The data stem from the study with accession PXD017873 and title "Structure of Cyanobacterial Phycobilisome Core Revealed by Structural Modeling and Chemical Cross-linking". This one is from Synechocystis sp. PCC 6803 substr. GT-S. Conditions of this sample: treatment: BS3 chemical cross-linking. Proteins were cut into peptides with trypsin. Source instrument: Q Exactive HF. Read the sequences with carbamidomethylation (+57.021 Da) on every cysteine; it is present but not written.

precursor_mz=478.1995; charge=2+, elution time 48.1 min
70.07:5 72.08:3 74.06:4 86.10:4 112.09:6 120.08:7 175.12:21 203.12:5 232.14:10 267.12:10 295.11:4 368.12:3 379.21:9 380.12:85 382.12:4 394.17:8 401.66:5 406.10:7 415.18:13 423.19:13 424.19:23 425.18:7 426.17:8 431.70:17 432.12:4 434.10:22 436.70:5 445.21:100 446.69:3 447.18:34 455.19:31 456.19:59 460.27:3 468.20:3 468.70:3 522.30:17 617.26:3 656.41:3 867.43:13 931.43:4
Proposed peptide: no peptide assigned